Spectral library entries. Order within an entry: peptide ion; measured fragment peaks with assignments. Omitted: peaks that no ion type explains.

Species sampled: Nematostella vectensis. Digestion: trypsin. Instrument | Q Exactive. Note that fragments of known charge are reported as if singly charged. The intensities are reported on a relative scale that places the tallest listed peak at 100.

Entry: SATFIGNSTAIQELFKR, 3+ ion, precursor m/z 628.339
131.0816 / 24 [a2], 159.0764 / 23 [b2], 172.0716 / 2 [GN internal], 175.1187 / 14 [y1]
221.1284 / 34 [TF-CO internal], 231.1127 / 4 [TF-H2O internal], 233.1647 / 13 [FI-CO internal], 242.1136 / 22 [b3-H2O]
249.1231 / 16 [TF internal], 260.1239 / 16 [b3], 261.1589 / 2 [FI internal], 303.2133 / 6 [y2]
389.1816 / 13 [b4-H2O], 402.2251 / 3 [y6-NH3^2], 407.1920 / 4 [b4], 450.2824 / 11 [y3]
467.2761 / 4 [y7^2], 563.3664 / 9 [y4], 673.8572 / 6 [y12-NH3^2], 692.4078 / 16 [y5]
803.4337 / 6 [y6-NH3], 820.4658 / 43 [y6], 933.5483 / 29 [y7], 1004.5891 / 25 [y8]
1105.6353 / 23 [y9], 1192.6670 / 21 [y10], 1306.7166 / 14 [y11], 1363.7297 / 100 [y12]
1459.7874 / 8 [y13-NH3], 1476.8167 / 70 [y13], 1623.8854 / 15 [y14], 1724.9283 / 8 [y15]
P(correct): 0.99

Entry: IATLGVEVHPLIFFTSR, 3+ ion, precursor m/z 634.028
157.1336 / 15 [a2], 173.0922 / 6 [AT internal], 175.1190 / 12 [y1], 185.1285 / 18 [b2]
268.1662 / 15 [b3-H2O], 286.1394 / 7 [GVE internal], 286.1755 / 10 [b3], 657.3338 / 12 [y5]
722.8992 / 6 [y12^2], 770.4184 / 9 [y6], 980.5519 / 100 [y8], 1099.6053 / 10 [y9-H2O]
1117.6134 / 41 [y9], 1216.6855 / 10 [y10], 1327.7152 / 6 [y11-H2O], 1345.7253 / 8 [y11]
1501.8152 / 56 [y13], 1614.8966 / 23 [y14], 1715.9457 / 26 [y15], 1768.9739 / 8 [y16-H2O]
1786.9843 / 11 [y16]
P(correct): 0.99

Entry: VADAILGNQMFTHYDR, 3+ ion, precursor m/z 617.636
136.0757 / 34 [imm(Y)], 143.1180 / 58 [a2], 171.1129 / 45 [b2], 175.1191 / 35 [y1]
258.1082 / 26 [ADA internal], 284.1962 / 29 [ILG internal], 286.1401 / 48 [b3], 300.1575 / 24 [DAI internal]
357.1764 / 25 [b4], 453.2090 / 22 [y3], 590.2673 / 20 [y4], 838.3799 / 48 [y6]
969.4240 / 37 [y7], 1268.5455 / 90 [y10], 1381.6282 / 100 [y11]
P(correct): 0.99